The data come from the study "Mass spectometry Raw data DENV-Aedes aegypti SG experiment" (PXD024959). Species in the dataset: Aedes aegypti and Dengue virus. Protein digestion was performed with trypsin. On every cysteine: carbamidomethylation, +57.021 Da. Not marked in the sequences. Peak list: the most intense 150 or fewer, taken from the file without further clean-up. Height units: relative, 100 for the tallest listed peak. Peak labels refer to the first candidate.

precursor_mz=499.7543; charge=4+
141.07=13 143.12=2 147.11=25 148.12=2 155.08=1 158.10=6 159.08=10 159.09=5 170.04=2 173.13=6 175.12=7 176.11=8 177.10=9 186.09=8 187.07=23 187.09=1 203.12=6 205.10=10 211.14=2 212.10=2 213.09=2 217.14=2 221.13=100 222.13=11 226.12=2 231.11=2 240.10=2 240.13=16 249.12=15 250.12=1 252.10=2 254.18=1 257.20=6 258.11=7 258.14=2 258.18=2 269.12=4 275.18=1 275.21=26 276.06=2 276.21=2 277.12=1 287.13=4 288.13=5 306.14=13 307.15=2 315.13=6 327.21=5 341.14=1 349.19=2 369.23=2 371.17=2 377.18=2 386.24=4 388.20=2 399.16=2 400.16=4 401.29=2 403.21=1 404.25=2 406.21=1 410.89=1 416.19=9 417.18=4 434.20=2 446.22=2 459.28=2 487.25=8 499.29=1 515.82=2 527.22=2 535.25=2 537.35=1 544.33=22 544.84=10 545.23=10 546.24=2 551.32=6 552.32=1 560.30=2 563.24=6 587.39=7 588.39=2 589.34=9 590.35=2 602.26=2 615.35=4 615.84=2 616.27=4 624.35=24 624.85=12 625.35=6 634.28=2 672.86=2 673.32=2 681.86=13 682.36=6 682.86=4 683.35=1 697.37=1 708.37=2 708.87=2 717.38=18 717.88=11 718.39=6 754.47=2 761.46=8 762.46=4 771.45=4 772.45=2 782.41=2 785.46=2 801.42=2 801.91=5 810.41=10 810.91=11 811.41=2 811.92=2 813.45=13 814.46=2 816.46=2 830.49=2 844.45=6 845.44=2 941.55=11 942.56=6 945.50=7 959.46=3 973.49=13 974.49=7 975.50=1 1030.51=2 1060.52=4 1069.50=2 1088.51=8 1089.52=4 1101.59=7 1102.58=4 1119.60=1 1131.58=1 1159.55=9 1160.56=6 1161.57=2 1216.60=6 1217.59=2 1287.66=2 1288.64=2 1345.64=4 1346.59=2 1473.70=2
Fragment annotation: 147.11 -> y1 +K, 275.21 -> y2 +K, 404.25 -> y3 +E, 551.32 -> y4 +F, 761.46 -> y6 +PL, 459.28 -> y7^2 +R, 515.82 -> y8^2 +L, 544.33 -> y9^2 +G, 624.35 -> y10^2 +C, 681.86 -> y11^2 +D, 717.38 -> y12^2 +A, 810.41 -> y14^2 +GE, 249.12 -> b2 +TF, 306.14 -> b3 +G, 377.18 -> b4 +A, 434.20 -> b5 +G, 563.24 -> b6 +E, 634.28 -> b7 +A, 257.20 -> y2-H2O, 258.18 -> y2-NH3, 386.24 -> y3-H2O, 615.35 -> y10-H2O^2, 615.84 -> y10-NH3^2, 672.86 -> y11-H2O^2, 708.37 -> y12-H2O^2, 801.91 -> y14-NH3^2, 231.11 -> b2-H2O, 288.13 -> b3-H2O, 416.19 -> b5-H2O, 545.23 -> b6-H2O, 616.27 -> b7-H2O, 221.13 -> a2, 349.19 -> a4, 406.21 -> a5, 159.08 -> GE-CO internal, 177.10 -> FG-CO internal, 186.09 -> GAG internal, 187.07 -> GE internal, 205.10 -> FG internal, 211.14 -> PL internal, 240.10 -> AGE-H2O internal, 240.13 -> EK-H2O internal, 258.11 -> AGE internal, 258.14 -> EK internal, 276.06 -> DC internal, 277.12 -> FE internal, 315.13 -> GAGE internal, 327.21 -> GLR internal, 487.25 -> PLFE internal, 148.12 -> y1 13C, 222.13 -> a2 13C, 250.12 -> b2 13C, 276.21 -> y2 13C, 307.15 -> b3 13C, 544.84 -> y9^2 13C, 546.24 -> b6-H2O 13C, 552.32 -> y4 13C, 624.85 -> y10^2 13C, 625.35 -> y10^2 13C2, 682.36 -> y11^2 13C, 682.86 -> y11^2 13C2, 708.87 -> y12-H2O^2 13C, 717.88 -> y12^2 13C, 718.39 -> y12^2 13C2, 762.46 -> y6 13C, 810.91 -> y14^2 13C, 811.41 -> y14^2 13C2
Putative peptide: TFGAGEADCGLRPLFEKK [0.99]
Mods: only the fixed ones | Calculated monoisotopic mass: 1994.9884 Da | Precursor mass error: -0.2 ppm | Intensity explained: 66% | Cleavages seen: 15 of 17 | Protein match: Prothrombin (F2, P00735) | Organism: Bos taurus